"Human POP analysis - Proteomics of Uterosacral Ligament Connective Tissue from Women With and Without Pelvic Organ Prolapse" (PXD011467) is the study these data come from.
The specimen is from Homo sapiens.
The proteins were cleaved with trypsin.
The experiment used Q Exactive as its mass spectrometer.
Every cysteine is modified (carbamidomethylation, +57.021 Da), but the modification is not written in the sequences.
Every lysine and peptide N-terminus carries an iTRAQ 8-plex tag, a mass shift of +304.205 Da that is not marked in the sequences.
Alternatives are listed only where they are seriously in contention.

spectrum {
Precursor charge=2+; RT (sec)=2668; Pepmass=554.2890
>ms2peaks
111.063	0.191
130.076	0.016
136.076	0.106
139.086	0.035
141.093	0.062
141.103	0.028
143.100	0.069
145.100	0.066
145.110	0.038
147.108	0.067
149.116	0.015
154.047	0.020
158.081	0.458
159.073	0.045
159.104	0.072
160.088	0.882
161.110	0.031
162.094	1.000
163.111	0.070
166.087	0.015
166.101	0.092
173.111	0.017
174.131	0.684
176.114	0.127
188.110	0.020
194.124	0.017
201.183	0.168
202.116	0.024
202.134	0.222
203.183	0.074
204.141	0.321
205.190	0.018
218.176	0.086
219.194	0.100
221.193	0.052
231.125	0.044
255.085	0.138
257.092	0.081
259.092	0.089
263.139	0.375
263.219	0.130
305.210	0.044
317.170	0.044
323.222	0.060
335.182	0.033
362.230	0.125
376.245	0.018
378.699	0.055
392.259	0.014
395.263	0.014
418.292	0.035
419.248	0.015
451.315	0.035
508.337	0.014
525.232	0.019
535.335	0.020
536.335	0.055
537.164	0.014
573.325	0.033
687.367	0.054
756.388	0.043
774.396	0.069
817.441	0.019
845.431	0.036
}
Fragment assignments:
| m/z | ion |
|---|---|
| 166.087 | y1 |
| 263.139 | y2 |
| 362.230 | b1 |
| 573.325 | b4 |
| 687.367 | b5 |
| 774.396 | b6 |
| 845.431 | b7 |
| 756.388 | b6-18 |
| 817.441 | a7 |
| 305.210 | cleaved tag |
Matches:
- GPGGNSAPF (fair, 80%)